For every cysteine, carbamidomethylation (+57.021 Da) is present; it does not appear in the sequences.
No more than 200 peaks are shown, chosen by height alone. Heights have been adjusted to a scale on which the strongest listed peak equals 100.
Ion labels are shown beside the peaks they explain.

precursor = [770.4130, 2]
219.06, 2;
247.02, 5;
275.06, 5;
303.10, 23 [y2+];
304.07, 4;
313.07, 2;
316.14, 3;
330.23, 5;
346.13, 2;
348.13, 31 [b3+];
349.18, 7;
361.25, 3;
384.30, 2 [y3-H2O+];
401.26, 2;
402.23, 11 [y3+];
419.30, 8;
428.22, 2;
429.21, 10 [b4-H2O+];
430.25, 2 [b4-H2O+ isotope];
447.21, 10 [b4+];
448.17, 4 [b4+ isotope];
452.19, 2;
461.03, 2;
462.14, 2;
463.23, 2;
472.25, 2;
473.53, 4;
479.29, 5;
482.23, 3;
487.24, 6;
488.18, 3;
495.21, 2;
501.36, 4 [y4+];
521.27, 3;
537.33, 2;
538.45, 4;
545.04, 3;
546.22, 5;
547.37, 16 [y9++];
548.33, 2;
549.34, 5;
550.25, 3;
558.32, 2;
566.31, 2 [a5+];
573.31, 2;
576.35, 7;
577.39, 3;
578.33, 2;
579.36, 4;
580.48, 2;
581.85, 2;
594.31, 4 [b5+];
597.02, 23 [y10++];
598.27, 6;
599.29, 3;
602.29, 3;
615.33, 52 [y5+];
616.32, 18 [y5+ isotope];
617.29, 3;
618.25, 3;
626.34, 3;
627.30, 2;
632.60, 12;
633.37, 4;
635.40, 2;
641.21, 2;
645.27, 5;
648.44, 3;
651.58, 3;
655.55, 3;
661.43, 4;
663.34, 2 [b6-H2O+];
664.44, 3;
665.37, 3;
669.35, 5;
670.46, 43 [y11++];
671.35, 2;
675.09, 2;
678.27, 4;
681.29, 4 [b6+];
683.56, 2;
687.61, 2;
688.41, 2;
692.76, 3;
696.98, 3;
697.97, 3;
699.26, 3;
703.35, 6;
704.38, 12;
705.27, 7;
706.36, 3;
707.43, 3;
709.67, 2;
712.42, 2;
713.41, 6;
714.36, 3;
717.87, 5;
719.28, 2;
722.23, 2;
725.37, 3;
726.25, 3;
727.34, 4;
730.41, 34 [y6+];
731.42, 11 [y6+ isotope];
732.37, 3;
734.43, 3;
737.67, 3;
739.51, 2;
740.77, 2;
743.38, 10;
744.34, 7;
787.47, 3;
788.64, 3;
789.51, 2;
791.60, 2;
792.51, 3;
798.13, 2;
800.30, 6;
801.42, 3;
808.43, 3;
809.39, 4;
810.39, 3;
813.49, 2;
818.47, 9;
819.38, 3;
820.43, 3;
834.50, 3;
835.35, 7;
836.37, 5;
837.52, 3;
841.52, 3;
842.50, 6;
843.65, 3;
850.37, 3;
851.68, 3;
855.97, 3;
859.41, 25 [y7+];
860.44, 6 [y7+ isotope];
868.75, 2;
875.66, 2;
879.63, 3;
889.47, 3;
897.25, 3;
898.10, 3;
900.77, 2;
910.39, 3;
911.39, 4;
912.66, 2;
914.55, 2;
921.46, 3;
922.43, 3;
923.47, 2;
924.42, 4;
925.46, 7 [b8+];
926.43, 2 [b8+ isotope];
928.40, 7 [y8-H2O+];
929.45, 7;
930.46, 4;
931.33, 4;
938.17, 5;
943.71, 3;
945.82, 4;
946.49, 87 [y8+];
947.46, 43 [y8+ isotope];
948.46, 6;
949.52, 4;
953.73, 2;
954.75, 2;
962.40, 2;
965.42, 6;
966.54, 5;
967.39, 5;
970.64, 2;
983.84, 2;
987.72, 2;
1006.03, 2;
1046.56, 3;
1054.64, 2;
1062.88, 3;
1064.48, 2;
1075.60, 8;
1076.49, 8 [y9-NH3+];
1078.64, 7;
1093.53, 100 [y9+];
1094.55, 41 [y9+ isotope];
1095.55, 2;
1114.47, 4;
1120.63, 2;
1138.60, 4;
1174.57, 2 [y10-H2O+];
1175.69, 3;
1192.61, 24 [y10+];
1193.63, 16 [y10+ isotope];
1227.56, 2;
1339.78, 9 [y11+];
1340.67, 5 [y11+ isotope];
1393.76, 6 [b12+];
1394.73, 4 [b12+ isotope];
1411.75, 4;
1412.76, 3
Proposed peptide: SLFVFSEDNVVRK [near certain, 99%]
PTMs: none
Molecular formula: C70H110N18O21
Calculated mass: 1538.8093 Da
Mass error: +1.4 ppm
Explained intensity: 55%
Bonds covered: 11 of 12
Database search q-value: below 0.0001
Observed mass: 1538.811 Da
Residues whose order the peaks leave open: S1-L2

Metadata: Species listed for the study: Mus musculus and Rattus norvegicus. Recorded for this sample: material: brain membrane fraction; treatment: affinity purification with anti-NRX1A; method: Orbitrap Elite, CID top10. enzyme=trypsin. Low-resolution MS/MS; allow 0.5 m/z on fragment masses.